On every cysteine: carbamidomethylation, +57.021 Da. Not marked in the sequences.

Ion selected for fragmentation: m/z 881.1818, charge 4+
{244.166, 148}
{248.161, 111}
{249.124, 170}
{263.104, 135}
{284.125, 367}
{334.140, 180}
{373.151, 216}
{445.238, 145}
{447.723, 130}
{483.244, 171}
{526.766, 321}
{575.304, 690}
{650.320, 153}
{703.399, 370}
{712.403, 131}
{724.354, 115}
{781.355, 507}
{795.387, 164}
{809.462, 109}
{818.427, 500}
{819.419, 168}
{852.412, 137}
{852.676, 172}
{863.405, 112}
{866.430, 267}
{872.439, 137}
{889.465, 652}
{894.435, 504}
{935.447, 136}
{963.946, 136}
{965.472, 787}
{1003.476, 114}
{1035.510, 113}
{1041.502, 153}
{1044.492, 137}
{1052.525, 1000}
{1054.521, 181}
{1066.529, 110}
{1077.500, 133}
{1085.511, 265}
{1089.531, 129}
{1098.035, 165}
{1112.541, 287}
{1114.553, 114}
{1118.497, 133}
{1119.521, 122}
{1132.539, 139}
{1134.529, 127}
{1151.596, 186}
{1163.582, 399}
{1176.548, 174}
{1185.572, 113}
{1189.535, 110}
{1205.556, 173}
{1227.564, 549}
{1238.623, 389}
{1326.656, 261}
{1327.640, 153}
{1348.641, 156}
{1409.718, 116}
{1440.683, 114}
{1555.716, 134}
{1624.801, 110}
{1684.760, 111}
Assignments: {"248.161": "y2", "334.140": "int. AFD", "445.238": "y8^2", "526.766": "y9^2", "575.304": "y5", "703.399": "y6", "818.427": "y7", "872.439": "y8-NH3", "889.465": "y8", "1035.510": "y9-NH3", "1052.525": "y9", "1077.500": "b18-NH3^2", "1089.531": "y19-NH3^2", "1098.035": "y19^2", "1151.596": "y10", "1238.623": "y11"}
Best hit: DTK(me3)TYMLAFDVNDEKNWGLSVYADKPETTK
Posterior probability: 30%

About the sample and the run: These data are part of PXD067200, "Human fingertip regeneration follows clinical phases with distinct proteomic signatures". The origin of the sample is Homo sapiens. Wound fluid proteins separated by gel; gel regions excised, reduced, alkylated, in-gel trypsin digested; retention time peptide standards spiked; nano-LC with trap column, 90 min gradient; Q Exactive HF data-dependent acquisition, label-free. Experimental condition: material: wound fluid; clinical group: fingertip amputation wound; treatment: silicone finger cap. Digested with trypsin. Spectra from Q Exactive HF.